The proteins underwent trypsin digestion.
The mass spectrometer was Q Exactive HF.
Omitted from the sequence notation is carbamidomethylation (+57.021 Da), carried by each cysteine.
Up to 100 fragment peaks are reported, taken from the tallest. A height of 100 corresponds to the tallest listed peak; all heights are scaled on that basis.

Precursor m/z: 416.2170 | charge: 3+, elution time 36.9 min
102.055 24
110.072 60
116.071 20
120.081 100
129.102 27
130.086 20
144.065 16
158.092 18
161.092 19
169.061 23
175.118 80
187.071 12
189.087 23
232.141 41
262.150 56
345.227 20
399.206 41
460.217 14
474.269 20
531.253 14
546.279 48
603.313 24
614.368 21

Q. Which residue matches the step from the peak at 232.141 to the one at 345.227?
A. Difference 113.086, in line with leucine or isoleucine (L/I) (residue mass 113.084).

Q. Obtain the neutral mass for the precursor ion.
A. The neutral mass is 1245.629 Da, from (m/z − 1.00728) × 3.

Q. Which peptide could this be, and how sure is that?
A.
- TSDRAIEELGR | 99%

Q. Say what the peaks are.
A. 102.055 (immonium E), 158.092 (y_1-17), 161.092 (a_2), 175.118 (y_1), 189.087 (b_2), 232.141 (y_2), 345.227 (y_3), 460.217 (b_4), 474.269 (y_4), 531.253 (b_5), 603.313 (y_5)

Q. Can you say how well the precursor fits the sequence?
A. theoretical_mz=416.2177; error=-1.7 ppm.